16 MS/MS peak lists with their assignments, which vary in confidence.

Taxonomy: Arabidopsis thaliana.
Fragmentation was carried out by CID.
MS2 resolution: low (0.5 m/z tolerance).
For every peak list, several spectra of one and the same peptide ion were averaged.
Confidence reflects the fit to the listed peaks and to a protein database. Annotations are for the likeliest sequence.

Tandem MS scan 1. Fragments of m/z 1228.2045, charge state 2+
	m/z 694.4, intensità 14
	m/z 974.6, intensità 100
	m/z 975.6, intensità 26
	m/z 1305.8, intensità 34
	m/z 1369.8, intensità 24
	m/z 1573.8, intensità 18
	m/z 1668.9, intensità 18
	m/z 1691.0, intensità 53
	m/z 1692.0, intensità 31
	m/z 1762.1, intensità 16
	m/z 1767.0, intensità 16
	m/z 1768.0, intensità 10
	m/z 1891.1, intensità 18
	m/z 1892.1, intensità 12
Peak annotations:
694.4 y3 +ENK[+304.2054]
1767.0 y14
974.6 b7
1305.8 b10 +IFA
1691.0 b14
1762.1 b15 +A
1891.1 b16 +E
1573.8 b13-H2O
975.6 b7 isotope
1692.0 b14 isotope
1768.0 y14 isotope
1892.1 b16 isotope
Matches:
  [+304.2054]-IASLVADIFANTAVAENK[+304.2054] | 0.90
Formula: C96[13C]14H183N27[15N]2O33
Explained intensity: 89%
Bonds covered: 6 of 17
Order not fixed by the main ion series: I1-L4, V5-D7, I8-A10, N11-V14, N17-K18

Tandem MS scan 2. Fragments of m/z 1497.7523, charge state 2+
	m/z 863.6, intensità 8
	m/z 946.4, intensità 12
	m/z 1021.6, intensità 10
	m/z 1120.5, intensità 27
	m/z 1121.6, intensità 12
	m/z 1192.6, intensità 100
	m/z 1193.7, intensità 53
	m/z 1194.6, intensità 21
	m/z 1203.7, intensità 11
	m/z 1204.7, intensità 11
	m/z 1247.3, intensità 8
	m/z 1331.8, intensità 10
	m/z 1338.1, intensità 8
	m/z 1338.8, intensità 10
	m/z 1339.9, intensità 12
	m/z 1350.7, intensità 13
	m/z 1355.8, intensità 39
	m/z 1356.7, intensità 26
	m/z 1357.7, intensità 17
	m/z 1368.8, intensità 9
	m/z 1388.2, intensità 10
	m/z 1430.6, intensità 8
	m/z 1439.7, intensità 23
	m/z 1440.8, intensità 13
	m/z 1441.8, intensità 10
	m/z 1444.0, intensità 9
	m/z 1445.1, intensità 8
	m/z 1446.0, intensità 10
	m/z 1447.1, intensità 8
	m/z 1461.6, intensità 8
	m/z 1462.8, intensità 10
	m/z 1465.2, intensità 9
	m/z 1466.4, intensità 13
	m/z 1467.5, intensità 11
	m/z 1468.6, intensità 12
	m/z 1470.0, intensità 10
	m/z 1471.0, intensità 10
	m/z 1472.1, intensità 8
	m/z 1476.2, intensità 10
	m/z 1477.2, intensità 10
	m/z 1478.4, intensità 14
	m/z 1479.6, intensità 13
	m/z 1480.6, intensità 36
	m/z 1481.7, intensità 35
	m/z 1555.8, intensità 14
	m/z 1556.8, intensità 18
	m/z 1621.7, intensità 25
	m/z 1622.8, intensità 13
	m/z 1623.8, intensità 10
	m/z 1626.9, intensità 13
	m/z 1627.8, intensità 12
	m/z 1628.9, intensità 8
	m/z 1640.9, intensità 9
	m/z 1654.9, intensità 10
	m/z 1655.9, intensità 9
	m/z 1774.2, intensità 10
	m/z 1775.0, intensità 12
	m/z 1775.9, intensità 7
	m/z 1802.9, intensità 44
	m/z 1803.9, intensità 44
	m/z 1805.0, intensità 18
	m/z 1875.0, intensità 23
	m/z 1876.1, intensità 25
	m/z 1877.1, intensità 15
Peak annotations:
1192.6 y11
1355.8 y12 +Y
1468.6 y13 +L
1555.8 y14 +S
1626.9 y15 +A
1875.0 y17 +TF
1120.5 b7
1439.7 b10 +TFA
1802.9 b13 +SLY
946.4 b5-H2O
1350.7 b9-H2O
1021.6 b6 or y9-NH3
1121.6 b7 isotope
1193.7 y11 isotope
1356.7 y12 isotope
1440.8 b10 isotope
1627.8 y15 isotope
1803.9 b13 isotope
1876.1 y17 isotope
Matches:
  [+304.2054]-YHEETGVTFASLYPGC[+57.0215]IATTGLFR | 0.90
Formula: C129[13C]7H204N33[15N]O40S
Explained intensity: 49%
Bonds covered: 6 of 23
Order not fixed by the main ion series: Y1-V7, T8-F9, P14-R24

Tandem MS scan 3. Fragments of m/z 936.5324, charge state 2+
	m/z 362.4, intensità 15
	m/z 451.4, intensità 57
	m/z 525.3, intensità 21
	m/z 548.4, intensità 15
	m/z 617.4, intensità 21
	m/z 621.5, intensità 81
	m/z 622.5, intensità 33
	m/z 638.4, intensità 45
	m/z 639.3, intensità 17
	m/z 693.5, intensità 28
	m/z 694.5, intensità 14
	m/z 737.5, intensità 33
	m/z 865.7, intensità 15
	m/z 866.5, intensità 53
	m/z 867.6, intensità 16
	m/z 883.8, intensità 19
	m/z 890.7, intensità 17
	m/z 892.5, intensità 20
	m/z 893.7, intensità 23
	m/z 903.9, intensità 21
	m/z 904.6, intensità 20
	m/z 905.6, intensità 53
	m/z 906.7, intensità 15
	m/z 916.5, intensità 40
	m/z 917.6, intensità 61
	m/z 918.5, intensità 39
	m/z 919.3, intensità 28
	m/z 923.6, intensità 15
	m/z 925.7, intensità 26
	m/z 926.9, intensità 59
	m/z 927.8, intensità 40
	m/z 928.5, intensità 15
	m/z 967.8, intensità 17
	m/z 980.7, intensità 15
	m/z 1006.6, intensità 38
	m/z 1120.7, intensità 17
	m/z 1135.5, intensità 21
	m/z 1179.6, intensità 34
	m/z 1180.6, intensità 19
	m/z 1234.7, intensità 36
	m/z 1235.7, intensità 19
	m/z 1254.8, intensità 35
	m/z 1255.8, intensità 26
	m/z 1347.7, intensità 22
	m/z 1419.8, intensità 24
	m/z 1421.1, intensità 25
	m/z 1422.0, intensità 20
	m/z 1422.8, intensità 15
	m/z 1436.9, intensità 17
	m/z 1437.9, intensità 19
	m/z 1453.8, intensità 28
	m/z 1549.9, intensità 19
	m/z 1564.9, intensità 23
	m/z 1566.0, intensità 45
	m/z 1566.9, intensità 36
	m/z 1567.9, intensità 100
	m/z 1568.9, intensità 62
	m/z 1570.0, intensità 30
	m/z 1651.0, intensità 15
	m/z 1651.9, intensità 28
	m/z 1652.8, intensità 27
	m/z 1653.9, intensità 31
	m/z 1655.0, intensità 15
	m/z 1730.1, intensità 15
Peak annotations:
451.4 y1 +K[+304.2054]
693.5 y3 +EL
905.6 y5 +PD
1006.6 y6 +T
1234.7 y8 +VE
1347.7 y9 +I
525.3 b2 +[+304.2054]-GY
638.4 b3 +I
737.5 b4 +V
866.5 b5 +E
1179.6 b8 +TPD
639.3 b3 isotope
694.5 y3 isotope
867.6 b5 isotope
906.7 y5 isotope
1180.6 b8 isotope
1235.7 y8 isotope
Matches:
  [+304.2054]-GYIVETPDELK[+304.2054] | 0.99
Formula: C71[13C]14H138N18[15N]2O26
Explained intensity: 28%
Bonds covered: 7 of 10
Order not fixed by the main ion series: G1-Y2, P7-D8, E9-L10

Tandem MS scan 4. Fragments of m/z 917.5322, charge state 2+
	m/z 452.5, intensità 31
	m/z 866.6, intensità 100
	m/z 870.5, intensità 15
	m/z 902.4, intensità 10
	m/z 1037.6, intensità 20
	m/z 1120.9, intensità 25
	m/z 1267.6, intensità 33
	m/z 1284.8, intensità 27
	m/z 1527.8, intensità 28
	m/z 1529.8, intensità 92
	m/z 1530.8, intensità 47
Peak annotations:
866.6 b5
1284.8 b9
Matches:
  [+304.2054]-LDFADVATFVK[+304.2054] | 0.60
  something unlisted | 0.40

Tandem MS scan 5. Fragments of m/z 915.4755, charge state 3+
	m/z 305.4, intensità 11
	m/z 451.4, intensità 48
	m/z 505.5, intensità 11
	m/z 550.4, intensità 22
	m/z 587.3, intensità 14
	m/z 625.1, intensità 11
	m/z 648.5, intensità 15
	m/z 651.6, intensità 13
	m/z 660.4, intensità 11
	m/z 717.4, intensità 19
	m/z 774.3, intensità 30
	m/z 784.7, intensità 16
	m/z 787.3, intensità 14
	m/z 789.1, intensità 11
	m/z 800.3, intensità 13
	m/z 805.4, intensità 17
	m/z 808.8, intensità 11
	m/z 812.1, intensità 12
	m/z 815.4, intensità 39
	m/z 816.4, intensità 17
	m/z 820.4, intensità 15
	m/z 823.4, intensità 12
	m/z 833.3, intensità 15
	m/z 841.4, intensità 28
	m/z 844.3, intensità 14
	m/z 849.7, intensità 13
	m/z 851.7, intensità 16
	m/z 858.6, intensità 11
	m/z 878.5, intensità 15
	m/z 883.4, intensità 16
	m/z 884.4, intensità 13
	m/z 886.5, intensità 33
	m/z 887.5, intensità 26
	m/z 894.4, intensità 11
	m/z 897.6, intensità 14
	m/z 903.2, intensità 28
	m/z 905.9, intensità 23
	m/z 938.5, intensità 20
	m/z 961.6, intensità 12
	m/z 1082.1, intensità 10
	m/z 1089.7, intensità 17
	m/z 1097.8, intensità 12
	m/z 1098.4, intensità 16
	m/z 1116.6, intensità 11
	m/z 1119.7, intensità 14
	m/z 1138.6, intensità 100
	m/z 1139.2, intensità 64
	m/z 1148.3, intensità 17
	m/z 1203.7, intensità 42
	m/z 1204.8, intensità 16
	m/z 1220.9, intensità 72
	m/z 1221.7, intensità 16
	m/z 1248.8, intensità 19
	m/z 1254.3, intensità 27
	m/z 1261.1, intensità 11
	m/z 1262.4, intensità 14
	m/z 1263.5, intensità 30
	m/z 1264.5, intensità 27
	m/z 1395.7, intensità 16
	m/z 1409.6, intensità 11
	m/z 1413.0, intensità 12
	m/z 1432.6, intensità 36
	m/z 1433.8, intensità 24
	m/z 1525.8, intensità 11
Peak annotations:
451.4 y1 +K[+304.2054]
550.4 y2 +V
823.4 y5 +DGT
938.5 y6 +D
505.5 b2 +[+304.2054]-SI
1119.7 b8
1248.8 b9 +E
660.4 b10 2+ +A
1432.6 b11 +I
717.4 b11 2+
774.3 b12 2+ +D
961.6 b15 2+ +MQD
1098.4 b18 2+ +DGT
1138.6 b19-H2O 2+
651.6 y3 or b10-H2O 2+
1433.8 b11 isotope
Matches:
  [+304.2054]-SIIEESGVEAIDMQDDGTVK[+304.2054] | 0.90
Formula: C102[13C]14H194N28[15N]2O43S
Explained intensity: 30%
Bonds covered: 10 of 19
Order not fixed by the main ion series: S1-I2, I3-V8, M13-Q14, D16-T18

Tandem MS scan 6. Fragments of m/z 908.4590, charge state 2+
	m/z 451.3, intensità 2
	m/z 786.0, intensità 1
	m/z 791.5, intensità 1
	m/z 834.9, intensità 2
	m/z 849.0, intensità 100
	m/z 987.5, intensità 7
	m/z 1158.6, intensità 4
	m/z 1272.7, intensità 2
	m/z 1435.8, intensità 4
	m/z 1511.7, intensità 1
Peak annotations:
987.5 b6
Matches:
  [+304.2054]-GSYDFLGLNYYVT | 0.60
  something unlisted | 0.40

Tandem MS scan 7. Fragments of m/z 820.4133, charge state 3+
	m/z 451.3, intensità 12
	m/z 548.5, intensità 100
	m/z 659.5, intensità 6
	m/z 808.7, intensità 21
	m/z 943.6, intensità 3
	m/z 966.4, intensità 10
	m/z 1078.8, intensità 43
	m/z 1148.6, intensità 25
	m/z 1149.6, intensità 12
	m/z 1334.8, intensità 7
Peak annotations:
451.3 y1 +K[+304.2054]
548.5 y2 +P
966.4 y5 +C[+57.0215]EE
1148.6 b8
659.5 y3-H2O
1149.6 b8 isotope
Matches:
  [+304.2054]-DTVC[+57.0215]IALADETC[+57.0215]EEPK[+304.2054] | 0.90
Formula: C89[13C]14H171N25[15N]2O37S2
Explained intensity: 69%
Bonds covered: 4 of 15
Order not fixed by the main ion series: D1-A8, D9-T11, C12-E14

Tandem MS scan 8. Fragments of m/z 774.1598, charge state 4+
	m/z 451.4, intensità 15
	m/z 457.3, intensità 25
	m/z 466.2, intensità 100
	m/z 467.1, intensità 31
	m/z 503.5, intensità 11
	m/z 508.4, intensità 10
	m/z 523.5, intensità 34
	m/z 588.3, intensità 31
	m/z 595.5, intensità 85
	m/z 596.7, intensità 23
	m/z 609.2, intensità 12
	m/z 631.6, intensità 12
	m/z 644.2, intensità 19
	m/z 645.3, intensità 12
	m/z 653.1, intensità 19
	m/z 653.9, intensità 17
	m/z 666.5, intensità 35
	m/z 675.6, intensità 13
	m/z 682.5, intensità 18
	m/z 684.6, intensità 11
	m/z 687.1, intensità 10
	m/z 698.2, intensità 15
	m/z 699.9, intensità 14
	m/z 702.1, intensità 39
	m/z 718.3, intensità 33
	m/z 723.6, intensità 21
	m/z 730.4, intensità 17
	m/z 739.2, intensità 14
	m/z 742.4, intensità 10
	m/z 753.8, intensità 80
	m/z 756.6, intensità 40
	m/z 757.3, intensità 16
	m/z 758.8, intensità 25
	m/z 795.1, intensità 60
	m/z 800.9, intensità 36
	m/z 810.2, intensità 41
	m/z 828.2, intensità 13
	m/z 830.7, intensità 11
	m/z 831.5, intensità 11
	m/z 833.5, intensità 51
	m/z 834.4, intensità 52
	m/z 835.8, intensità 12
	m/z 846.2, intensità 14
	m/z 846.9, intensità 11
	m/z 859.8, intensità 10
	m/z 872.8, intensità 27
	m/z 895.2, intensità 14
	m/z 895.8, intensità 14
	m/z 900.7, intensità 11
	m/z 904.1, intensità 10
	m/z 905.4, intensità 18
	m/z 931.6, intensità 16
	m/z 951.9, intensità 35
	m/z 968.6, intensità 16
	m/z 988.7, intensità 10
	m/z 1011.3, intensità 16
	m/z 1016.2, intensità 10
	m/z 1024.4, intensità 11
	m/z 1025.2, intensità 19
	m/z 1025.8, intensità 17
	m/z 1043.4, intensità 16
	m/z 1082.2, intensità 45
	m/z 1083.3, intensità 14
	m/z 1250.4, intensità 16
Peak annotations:
451.4 y1 +K[+304.2054]
508.4 y2 +G
595.5 y3 +S
666.5 y4 +A
834.4 y6 +PA
931.6 y7 +P
523.5 y8 2+ +N
702.1 y11 2+ +DEL
795.1 y12 2+ +W
830.7 y13 2+ +A
951.9 y15 2+ +IE
675.6 b4
905.4 b6 +MV
753.8 b11 2+
904.1 b13 2+ +WD
968.6 b14 2+ +E
1025.2 b15 2+ +L
1082.2 b16 2+ +N
1250.4 b20 2+
988.7 b7-H2O
1016.2 b15-H2O 2+
895.2 y14 2+ or b13-H2O 2+
596.7 y3 isotope
Matches:
  [+304.2054]-LADAMVTWIEAWDELNPPAASGK[+304.2054] | 0.99
Formula: C126[13C]14H217N33[15N]2O41S
Explained intensity: 44%
Bonds covered: 15 of 22
Order not fixed by the main ion series: L1-A4, M5-V6, T7-W8, I9-E10, P18-A19

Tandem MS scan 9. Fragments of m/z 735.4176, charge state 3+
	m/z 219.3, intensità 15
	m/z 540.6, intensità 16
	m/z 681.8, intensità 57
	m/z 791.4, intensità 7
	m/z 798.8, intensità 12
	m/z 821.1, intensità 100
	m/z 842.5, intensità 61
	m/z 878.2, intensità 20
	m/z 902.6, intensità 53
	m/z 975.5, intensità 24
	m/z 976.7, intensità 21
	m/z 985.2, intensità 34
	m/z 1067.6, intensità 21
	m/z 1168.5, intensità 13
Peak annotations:
821.1 b12 2+
975.5 y6-H2O
540.6 b7-H2O 2+
Matches:
  [+304.2054]-SITNYQSINVDTLK[+304.2054] | 0.60
  something unlisted | 0.40

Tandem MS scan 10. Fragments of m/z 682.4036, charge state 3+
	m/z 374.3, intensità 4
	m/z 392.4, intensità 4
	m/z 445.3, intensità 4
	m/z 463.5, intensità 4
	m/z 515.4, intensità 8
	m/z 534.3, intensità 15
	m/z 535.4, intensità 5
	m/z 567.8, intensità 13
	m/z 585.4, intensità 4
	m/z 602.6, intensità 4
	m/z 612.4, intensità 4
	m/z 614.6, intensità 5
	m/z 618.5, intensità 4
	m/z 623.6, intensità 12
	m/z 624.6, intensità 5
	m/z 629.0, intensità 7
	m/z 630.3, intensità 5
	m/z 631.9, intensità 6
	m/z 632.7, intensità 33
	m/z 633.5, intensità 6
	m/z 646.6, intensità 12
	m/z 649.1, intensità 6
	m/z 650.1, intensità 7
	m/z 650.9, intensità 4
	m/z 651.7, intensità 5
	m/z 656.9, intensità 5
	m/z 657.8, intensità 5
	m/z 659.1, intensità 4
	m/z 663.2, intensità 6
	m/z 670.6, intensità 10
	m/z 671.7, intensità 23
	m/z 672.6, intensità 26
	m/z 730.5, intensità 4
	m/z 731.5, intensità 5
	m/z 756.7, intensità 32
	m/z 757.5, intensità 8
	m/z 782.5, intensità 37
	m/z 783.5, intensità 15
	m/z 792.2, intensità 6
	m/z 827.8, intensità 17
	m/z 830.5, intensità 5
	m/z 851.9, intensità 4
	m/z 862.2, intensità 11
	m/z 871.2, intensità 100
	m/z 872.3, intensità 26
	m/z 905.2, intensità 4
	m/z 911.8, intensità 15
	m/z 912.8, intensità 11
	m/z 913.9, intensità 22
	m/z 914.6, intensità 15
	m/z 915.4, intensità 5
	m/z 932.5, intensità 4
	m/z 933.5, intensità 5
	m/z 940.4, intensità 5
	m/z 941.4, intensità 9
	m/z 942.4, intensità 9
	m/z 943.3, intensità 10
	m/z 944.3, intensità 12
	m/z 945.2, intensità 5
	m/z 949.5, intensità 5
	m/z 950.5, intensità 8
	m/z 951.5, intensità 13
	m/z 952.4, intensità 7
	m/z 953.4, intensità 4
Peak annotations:
515.4 y5
782.5 y8 +PAV
756.7 y12 2+
827.8 y14 2+ +AA
534.3 b3 +[+304.2054]-SAA
567.8 b6 2+ +PAK[+304.2054]
632.7 b7 2+ +E
445.3 b2-H2O
623.6 b7-H2O 2+
535.4 b3 isotope
783.5 y8 isotope
Matches:
  [+304.2054]-SAAPAK[+304.2054]EPAVTAPAR | 0.99
Formula: C76[13C]14H153N25[15N]2O26
Explained intensity: 27%
Bonds covered: 5 of 14
Order not fixed by the main ion series: P4-K6, P8-V10, T11-R15

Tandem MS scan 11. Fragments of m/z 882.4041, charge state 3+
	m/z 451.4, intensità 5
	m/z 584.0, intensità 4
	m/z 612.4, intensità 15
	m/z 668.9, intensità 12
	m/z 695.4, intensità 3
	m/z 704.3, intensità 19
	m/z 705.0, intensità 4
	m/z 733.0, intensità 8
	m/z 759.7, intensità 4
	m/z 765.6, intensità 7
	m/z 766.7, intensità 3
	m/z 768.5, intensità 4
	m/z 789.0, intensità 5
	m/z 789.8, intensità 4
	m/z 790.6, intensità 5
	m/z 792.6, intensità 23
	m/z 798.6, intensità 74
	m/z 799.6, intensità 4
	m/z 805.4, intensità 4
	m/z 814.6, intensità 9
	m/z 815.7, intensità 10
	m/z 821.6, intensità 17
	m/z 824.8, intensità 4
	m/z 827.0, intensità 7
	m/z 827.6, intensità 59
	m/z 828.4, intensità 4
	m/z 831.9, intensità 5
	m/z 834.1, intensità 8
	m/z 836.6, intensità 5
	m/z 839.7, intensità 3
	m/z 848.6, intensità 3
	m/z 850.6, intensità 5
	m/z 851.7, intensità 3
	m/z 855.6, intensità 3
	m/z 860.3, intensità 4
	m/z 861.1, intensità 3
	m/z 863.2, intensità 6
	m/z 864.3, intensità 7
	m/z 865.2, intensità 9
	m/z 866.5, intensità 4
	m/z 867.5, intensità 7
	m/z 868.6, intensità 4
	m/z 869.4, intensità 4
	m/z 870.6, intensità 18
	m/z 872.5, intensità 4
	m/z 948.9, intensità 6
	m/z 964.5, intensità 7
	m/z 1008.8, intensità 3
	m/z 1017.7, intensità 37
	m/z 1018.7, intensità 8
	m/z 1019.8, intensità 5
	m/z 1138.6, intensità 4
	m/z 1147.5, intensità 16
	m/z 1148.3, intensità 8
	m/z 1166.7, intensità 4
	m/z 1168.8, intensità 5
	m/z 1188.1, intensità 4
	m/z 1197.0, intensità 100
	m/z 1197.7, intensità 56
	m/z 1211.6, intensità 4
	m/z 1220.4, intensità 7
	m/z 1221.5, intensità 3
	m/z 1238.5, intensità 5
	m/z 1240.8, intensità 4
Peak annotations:
612.4 y5
850.6 y7 +TH
1238.5 y11
836.6 b5
964.5 b7 +GA
1166.7 b9 +MA
668.9 b11 2+ +GL
704.3 b12 2+ +A
733.0 b13 2+ +G
1017.7 b18 2+
1147.5 b20 2+ +PY
1197.0 b21 2+ +V
1240.8 b22 2+ +S
851.7 y7 isotope
Matches:
  [+304.2054]-SEEDAGAMAGLAGDSETHPYVSF | 0.90
Formula: C106[13C]7H169N28[15N]O42S
Explained intensity: 34%
Bonds covered: 11 of 22
Order not fixed by the main ion series: S1-A5, G6-A7, M8-A9, G10-L11, D14-E16, T17-H18, P19-Y20

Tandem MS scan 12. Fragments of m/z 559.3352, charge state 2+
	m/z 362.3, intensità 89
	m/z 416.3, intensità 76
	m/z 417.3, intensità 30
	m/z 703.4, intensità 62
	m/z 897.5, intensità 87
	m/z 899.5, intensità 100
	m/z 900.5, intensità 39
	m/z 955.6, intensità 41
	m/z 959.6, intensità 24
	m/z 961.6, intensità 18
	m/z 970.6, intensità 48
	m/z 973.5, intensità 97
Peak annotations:
416.3 y4
362.3 b1 +[+304.2054]-G
417.3 y4 isotope
Matches:
  [+304.2054]-GLINPSGR | 0.90
Formula: C41[13C]7H84N15[15N]O14
Explained intensity: 27%
Bonds covered: 2 of 7
Order not fixed by the main ion series: L2-N4, P5-R8

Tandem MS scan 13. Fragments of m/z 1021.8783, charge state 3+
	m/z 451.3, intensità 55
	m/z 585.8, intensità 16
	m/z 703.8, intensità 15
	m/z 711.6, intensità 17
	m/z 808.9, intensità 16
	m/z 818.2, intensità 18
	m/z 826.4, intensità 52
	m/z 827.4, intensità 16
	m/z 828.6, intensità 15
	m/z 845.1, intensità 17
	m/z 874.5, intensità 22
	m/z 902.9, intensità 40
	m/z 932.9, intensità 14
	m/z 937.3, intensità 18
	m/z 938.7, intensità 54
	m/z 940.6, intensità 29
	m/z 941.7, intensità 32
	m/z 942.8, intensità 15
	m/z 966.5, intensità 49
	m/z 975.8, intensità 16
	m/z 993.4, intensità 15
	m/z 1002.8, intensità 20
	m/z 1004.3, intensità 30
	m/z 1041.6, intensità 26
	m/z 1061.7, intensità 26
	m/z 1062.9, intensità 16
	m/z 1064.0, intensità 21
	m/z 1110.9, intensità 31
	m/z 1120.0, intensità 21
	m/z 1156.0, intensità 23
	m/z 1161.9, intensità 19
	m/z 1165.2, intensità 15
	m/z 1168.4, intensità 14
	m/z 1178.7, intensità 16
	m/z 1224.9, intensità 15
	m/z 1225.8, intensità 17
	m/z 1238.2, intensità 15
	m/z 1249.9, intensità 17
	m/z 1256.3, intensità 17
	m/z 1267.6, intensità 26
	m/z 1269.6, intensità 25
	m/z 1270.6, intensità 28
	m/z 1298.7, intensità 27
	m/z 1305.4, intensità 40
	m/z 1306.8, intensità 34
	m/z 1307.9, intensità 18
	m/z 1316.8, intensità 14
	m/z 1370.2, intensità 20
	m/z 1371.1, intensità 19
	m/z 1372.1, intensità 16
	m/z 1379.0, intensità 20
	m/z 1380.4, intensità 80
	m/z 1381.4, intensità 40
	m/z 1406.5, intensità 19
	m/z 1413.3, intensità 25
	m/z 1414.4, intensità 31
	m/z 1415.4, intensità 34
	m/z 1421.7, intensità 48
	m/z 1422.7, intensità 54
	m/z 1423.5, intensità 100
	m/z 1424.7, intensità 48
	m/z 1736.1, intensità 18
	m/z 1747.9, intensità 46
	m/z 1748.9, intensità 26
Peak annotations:
451.3 y1 +K[+304.2054]
826.4 y4 +PMF
940.6 y5 +N
1041.6 y6 +T
1316.8 y9 +GAM[+15.9949]
1178.7 b9
703.8 b11 2+ +DI
818.2 b13 2+ +LD
1747.9 b14 +L
874.5 b14 2+
902.9 b15 2+ +G
938.7 b16 2+ +A
1120.0 b19 2+ +M[+15.9949]TN
1168.4 b20 2+ +P
808.9 b13-H2O 2+
1110.9 b19-H2O 2+
827.4 y4 isotope
1748.9 b14 isotope
Matches:
  [+304.2054]-SGLSSDTLLDILDLGAM[+15.9949]TNPMFK[+304.2054] | 0.90
Formula: C120[13C]14H223N31[15N]2O43S2
Explained intensity: 29%
Bonds covered: 11 of 22
Order not fixed by the main ion series: S1-L9, D10-I11, L12-D13, M21-F22

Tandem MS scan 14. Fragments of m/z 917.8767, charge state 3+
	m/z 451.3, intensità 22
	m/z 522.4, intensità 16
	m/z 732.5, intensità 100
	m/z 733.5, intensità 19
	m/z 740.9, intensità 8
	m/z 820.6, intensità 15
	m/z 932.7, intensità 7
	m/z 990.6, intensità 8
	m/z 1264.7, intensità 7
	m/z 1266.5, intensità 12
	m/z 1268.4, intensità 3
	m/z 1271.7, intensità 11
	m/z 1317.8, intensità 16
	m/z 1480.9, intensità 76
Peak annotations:
451.3 y1 +K[+304.2054]
522.4 y2 +A
732.5 y4 +PL
932.7 y6 +IS
1271.7 y9 +PIE
990.6 b6
1317.8 b9 +VLD
1480.9 b10 +Y
740.9 b10 2+
733.5 y4 isotope
Matches:
  [+304.2054]-LVQPTFVLDYPIEISPLAK[+304.2054] | 0.90
Formula: C117[13C]14H211N27[15N]2O34
Explained intensity: 88%
Bonds covered: 7 of 18
Order not fixed by the main ion series: L1-F6, V7-D9, P11-E13, I14-S15, P16-L17

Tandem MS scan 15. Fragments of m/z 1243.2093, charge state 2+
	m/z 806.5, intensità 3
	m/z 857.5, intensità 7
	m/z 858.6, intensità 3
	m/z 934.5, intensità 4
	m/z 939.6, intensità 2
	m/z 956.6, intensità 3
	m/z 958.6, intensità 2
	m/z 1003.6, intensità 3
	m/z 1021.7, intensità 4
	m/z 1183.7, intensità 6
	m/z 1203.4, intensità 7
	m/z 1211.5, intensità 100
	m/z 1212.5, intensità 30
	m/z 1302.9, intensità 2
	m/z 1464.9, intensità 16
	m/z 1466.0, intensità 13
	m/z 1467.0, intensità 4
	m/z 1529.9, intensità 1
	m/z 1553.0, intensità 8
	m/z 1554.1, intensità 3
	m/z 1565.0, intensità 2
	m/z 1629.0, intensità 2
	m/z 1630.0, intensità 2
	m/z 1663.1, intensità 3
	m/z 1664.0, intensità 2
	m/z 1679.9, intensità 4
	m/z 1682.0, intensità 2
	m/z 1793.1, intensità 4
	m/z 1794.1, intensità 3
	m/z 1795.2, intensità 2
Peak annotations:
857.5 y8
956.6 y9 +V
1183.7 y11 +NL
1464.9 y14 +PAI
1679.9 y16 +QS
1793.1 y17 +L
806.5 b5
934.5 b6 +Q
1021.7 b7 +S
1302.9 b10 +PAI
1529.9 b12 +NL
1629.0 b13 +V
939.6 y9-NH3
1663.1 y16-NH3
1003.6 b7-H2O
858.6 y8 isotope
1466.0 y14 isotope
1630.0 b13 isotope
1664.0 y16-NH3 isotope
1794.1 y17 isotope
Matches:
  [+304.2054]-M[+15.9949]LGALQSPAINLVTTLQAPAR | 0.90
Formula: C102[13C]7H189N30[15N]O32S
Explained intensity: 36%
Bonds covered: 7 of 20
Order not fixed by the main ion series: M1-A4, P8-I10, N11-L12, T14-R21

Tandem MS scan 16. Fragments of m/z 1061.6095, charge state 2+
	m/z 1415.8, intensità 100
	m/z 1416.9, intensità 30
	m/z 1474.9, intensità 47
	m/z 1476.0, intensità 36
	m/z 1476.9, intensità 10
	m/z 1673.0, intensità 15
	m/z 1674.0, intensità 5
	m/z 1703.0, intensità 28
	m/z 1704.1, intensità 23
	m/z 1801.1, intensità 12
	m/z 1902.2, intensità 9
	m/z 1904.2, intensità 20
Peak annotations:
1474.9 y10
1703.0 y12 +LD
1476.0 y10 isotope
1704.1 y12 isotope
Matches:
  [+304.2054]-DLDTVRPVVDWAK[+304.2054] | 0.60
  something unlisted | 0.40